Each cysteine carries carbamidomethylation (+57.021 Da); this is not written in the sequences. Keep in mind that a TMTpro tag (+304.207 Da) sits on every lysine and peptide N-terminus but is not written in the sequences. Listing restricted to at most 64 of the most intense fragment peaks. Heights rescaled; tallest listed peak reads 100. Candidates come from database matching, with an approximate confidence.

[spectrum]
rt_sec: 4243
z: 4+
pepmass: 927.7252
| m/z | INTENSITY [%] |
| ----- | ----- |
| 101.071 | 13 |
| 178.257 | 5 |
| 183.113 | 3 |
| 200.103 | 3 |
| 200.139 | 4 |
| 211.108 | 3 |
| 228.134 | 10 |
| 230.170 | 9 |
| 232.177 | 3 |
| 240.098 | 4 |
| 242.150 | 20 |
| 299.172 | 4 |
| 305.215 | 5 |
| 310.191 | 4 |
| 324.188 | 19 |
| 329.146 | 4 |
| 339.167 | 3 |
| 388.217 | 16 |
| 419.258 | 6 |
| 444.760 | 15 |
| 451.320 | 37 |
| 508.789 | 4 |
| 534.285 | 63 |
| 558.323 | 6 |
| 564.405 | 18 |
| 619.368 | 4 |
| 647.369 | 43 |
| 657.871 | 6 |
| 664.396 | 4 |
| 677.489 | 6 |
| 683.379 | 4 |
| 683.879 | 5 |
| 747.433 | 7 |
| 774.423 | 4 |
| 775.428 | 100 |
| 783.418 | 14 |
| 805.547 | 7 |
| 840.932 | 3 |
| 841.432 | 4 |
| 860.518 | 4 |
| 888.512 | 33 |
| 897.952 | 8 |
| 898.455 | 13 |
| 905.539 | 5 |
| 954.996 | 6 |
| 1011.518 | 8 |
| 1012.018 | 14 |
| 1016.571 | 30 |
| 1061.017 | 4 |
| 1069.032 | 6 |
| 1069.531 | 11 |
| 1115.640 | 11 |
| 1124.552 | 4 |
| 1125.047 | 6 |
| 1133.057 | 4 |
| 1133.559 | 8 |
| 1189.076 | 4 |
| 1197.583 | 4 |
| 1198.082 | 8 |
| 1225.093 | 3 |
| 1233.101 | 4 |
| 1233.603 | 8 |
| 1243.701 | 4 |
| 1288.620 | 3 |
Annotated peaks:
m/z 101.071: Q immonium
m/z 200.103: internal QA
m/z 200.139: internal QV-CO
m/z 228.134: internal QV
m/z 242.150: internal LQ
m/z 299.172: internal VQA
m/z 305.215: whole tag
m/z 329.146: internal QAE
m/z 419.258: b(1)
m/z 451.320: y(1)
m/z 534.285: b(2)
m/z 564.405: y(2)
m/z 619.368: a(3)
m/z 647.369: b(3)
m/z 677.489: y(3)
m/z 683.379: y(8) 2+
m/z 683.879: y(8) 2+ M+1
m/z 747.433: a(4)
m/z 775.428: b(4)
m/z 783.418: y(10) 2+
m/z 805.547: y(4)
m/z 840.932: y(11) 2+
m/z 841.432: y(11) 2+ M+1
m/z 860.518: a(5)
m/z 888.512: b(5)
m/z 897.952: y(12) 2+
m/z 898.455: y(12) 2+ M+1
m/z 1011.518: y(14) 2+
m/z 1012.018: y(14) 2+ M+1
m/z 1016.571: b(6)
m/z 1069.032: y(15) 2+
m/z 1069.531: y(15) 2+ M+1
m/z 1115.640: b(7)
m/z 1124.552: y(16)-NH3 2+
m/z 1125.047: y(16)-NH3 2+ M+1
m/z 1133.057: y(16) 2+
m/z 1133.559: y(16) 2+ M+1
m/z 1189.076: y(17)-NH3 2+
m/z 1197.583: y(17) 2+
m/z 1198.082: y(17) 2+ M+1
m/z 1233.101: y(18) 2+
m/z 1233.603: y(18) 2+ M+1
m/z 1243.701: b(8)
m/z 1288.620: y(19)-NH3 2+
Top candidate: NDLQLQVQAEQDNLNDAEERCDQLIK (almost certain)
Modifications: only the fixed ones
Monoisotopic mass: 3706.8718 Da
Mass error: -0.0 ppm
Cleavages seen: 20 of 25
Source protein: Myosin-6 (Myh6, Q02566)
Organism: Mus musculus
Order not fixed by the main ion series: N13-L14, A17-E18, E19-D22

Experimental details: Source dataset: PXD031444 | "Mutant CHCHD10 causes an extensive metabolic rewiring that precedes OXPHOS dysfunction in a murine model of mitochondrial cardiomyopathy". Derived from Mus musculus. Conditions of this sample: material: heart. Digestion: trypsin. Mass spectrometer: Orbitrap Fusion Lumos. Fragmentation method: HCD.